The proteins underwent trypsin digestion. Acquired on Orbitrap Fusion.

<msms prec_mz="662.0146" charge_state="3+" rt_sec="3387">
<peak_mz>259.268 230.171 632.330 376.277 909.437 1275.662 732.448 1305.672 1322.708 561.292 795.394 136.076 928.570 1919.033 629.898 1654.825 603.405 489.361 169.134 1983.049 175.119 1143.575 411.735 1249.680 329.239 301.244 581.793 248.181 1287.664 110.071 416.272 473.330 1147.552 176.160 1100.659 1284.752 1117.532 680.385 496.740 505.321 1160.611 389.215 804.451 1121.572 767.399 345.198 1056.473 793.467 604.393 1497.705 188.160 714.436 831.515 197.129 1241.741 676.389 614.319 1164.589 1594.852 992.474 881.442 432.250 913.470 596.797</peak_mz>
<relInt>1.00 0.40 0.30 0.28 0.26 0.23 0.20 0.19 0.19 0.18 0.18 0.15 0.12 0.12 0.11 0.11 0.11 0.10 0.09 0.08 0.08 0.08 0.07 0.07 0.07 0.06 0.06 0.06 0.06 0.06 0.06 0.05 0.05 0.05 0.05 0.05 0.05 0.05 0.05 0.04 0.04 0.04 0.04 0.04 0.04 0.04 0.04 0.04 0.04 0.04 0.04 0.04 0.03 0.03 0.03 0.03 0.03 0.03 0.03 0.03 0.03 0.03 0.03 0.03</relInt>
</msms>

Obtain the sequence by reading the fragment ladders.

In neutral form, the 3+ precursor at m/z 662.0146 has a mass of 1983.022 Da.

Series: y; read from: C-terminus; start: water plus a proton (19.018):
y1 376.277: +357.259 = K(+229.16)
y2 489.361: +113.084 = L/I
y3 603.405: +114.044 = N
y4 732.448: +129.043 = E
y5 831.515: +99.067 = V
y6 928.570: +97.055 = P
From the last y ion up to MH+: 1055.46 = a gap of unknown composition

b ions, from the N-terminus, starting at a proton (1.007):
b2 432.250: +431.243 = a gap that fits A + M, or T + T, after taking off the terminal +229.16 (order open)
b3 561.292: +129.042 = E
b4 632.330: +71.038 = A
b5 795.394: +163.064 = Y
b6 909.437: +114.043 = N
b7 1056.473: +147.036 = M(+15.99)

That gives <431.243>EAYNM(ox)PVENLK(tmt); these steps do not settle the rest. L is written for L/I.

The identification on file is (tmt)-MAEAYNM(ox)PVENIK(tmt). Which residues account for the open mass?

431.243 Da is (tmt)-MA, whose residues add up to 431.241.
Calculated mass 1983.021 Da; observed 1983.022 Da.

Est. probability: 0.99
Identified fragments:
mz,ion
376.277,y1
489.361,y2
603.405,y3
732.448,y4
831.515,y5
928.570,y6
432.250,b2
561.292,b3
632.330,b4
795.394,b5
909.437,b6
1056.473,b7
714.436,y4-18
614.319,b4-18
992.474,b7-64
767.399,a5
881.442,a6
136.076,imm(Y)
230.171,tag ion